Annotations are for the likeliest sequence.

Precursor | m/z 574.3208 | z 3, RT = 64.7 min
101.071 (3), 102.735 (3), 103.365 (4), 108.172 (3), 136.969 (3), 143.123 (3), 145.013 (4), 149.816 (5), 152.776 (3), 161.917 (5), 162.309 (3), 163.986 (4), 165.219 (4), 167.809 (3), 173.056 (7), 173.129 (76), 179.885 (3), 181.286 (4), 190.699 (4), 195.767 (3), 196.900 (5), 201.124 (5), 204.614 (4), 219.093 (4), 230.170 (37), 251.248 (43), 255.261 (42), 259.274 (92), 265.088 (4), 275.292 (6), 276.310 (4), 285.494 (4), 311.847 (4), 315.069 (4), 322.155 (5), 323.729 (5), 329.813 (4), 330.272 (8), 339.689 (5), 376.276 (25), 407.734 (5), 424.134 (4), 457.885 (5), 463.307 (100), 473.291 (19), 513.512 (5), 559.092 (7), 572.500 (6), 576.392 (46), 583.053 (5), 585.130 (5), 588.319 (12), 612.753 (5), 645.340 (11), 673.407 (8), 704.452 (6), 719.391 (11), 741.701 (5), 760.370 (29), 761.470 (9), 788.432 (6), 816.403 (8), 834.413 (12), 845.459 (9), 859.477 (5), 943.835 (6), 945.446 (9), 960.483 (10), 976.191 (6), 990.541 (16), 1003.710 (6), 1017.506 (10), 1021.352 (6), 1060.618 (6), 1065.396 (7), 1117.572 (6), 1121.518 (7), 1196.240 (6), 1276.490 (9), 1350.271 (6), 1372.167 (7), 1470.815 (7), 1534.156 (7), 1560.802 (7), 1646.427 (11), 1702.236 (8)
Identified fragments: [(463.307, "y2+"), (173.129, "a2+"), (576.392, "y3+"), (230.170, "tag ion"), (376.276, "y1+"), (588.319, "internal-DK[+229.1629]D"), (645.340, "internal-DK[+229.1629]DG"), (960.483, "b7+"), (1017.506, "b8+"), (845.459, "b6+"), (761.470, "y5+"), (673.407, "b4+"), (704.452, "y4+"), (788.432, "b5+"), (859.477, "y6-NH3+"), (201.124, "b2+"), (101.071, "imm. Q")]
Candidate peptides:
1. SIDK[+229.1629]DGDGQISK[+229.1629] | very high, 99%
PTMs: a TMT 6/10/11-plex tag on K4 and a TMT 6/10/11-plex tag on K12
Chemical formula: C67[13C]8H127N17[15N]2O26
Mass error: -0.2 ppm
Backbone bonds with an ion: 9 of 11
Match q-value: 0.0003
Species: Mytilus galloprovincialis
Observed mass: 1719.941 Da
Order taken from the database: S1-I2, D3-K4

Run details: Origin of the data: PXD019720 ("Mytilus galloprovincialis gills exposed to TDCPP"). Origin (species): Mytilus galloprovincialis. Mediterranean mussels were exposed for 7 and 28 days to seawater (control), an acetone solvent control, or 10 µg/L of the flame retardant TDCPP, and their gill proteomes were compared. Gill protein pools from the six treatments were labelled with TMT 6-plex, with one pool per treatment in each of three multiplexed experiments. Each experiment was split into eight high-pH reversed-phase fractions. Conditions of this sample: run type: fraction series; material: gills; mixed conditions: control, solvent control (acetone) and TDCPP 10 µg/L at 7 and 28 days; extract: high pH reversed-phase peptide fraction; fraction: fraction 2. The protease used was trypsin. Instrument | LTQ Orbitrap Elite.